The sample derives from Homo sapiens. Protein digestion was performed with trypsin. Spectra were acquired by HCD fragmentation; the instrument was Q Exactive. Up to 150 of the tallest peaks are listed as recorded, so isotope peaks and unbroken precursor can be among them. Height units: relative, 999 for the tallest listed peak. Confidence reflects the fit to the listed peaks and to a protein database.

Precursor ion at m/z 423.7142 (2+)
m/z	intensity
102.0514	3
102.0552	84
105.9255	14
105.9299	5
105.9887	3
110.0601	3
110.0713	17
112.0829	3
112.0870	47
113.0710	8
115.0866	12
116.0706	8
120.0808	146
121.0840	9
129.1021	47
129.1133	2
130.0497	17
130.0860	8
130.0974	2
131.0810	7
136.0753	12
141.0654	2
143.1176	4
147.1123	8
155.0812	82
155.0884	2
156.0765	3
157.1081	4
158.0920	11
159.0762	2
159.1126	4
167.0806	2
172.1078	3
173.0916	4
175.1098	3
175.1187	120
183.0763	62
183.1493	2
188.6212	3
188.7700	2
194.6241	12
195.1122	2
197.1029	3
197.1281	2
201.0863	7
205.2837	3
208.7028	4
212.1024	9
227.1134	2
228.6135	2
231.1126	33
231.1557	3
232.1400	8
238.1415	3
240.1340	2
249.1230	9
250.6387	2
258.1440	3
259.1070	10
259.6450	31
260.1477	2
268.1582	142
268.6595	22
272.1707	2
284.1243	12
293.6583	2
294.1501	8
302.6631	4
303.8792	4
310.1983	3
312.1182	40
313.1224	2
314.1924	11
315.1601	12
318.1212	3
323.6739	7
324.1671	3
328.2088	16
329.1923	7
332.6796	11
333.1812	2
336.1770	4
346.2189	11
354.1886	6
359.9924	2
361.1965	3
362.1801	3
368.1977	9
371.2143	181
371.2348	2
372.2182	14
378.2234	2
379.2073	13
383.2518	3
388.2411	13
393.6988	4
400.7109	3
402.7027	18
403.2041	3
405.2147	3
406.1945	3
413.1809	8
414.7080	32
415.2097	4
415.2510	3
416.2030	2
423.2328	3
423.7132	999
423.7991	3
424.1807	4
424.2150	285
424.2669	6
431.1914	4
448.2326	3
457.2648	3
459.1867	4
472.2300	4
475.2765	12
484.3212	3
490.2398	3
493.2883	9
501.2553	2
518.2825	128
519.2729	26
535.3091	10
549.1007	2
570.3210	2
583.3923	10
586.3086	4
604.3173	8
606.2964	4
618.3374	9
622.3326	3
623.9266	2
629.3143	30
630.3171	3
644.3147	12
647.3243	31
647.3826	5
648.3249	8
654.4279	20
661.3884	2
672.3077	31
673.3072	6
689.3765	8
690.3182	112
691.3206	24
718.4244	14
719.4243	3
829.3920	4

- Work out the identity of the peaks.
  102.0552 imm E
112.0870 imm R-NH3
120.0808 imm F
121.0840 imm F isotope
129.1133 imm R
155.0812 a2
157.1081 y1-H2O
158.0920 y1-NH3
173.0916 internal-AE-CO
175.1187 y1
183.0763 b2
201.0863 internal-AE
259.6450 y4-NH3++
260.1477 y4-NH3++ isotope
268.1582 y4++
268.6595 y4++ isotope
284.1243 a3
312.1182 b3
313.1224 b3 isotope
314.1924 y2-NH3
323.6739 y5-H2O++
324.1671 y5-NH3++
332.6796 y5++
333.1812 y5++ isotope
361.1965 internal-FGR
368.1977 y6++
371.2143 y3-NH3
372.2182 y3-NH3 isotope
388.2411 y3
414.7080 precursor-H2O++
415.2097 precursor-H2O++ isotope
423.7132 precursor++
424.2150 precursor++ isotope
431.1914 a4
459.1867 b4
490.2398 internal-EFGR
518.2825 y4-NH3
535.3091 y4
644.3147 a6
647.3243 y5-NH3
648.3249 y5-NH3 isotope
672.3077 b6
673.3072 b6 isotope

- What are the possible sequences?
  (-17.03)-QAEFGRR
Posterior probability: 0.95

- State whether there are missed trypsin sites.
  Cleavage was missed after R6, for a total of 1.

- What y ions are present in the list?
  y1, y3, y4, y5 and y6.

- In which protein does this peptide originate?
  S-adenosylhomocysteine hydrolase-like protein 1 (AHCYL1, O43865), residues 112 to 118 (shared; other genes: 1).